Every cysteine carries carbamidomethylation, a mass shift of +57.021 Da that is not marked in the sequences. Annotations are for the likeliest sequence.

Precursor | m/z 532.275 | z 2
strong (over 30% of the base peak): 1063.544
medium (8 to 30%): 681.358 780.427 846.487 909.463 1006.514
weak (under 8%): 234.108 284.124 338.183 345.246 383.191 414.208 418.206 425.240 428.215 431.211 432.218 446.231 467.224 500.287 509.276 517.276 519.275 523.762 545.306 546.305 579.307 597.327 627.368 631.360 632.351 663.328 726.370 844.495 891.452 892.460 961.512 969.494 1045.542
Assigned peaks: 284.124 [b3], 338.183 [y2], 383.191 [b4], 446.231 [y6-18(2+)], 467.224 [y3], 523.762 [precursor-17(2+)], 579.307 [b5-18], 597.327 [b5], 681.358 [y4], 726.370 [b6], 780.427 [y5], 891.452 [y6-18], 892.460 [y6-18 13C], 909.463 [y6], 1006.514 [y7], 1063.544 [precursor]
Candidates, best first: {"GPEVK[+86.0368]EYR": 0.90}
Mods: hydroxyisobutyrylation on K5
Formula: C47H74N12O16
Matched intensity: 77%
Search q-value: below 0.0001
Protein match: 14-3-3 protein sigma (Sfn, O70456)
Measured neutral mass: 1062.535 Da

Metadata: In terms of species, the sample is from Mus musculus. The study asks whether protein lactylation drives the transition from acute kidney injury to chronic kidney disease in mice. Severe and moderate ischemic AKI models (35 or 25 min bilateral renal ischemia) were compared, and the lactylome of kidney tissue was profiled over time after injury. The protease used was trypsin. The mass spectrometer was timsTOF Pro. Multiply charged fragments may be listed at their singly charged m/z, since the data were charge-deconvoluted.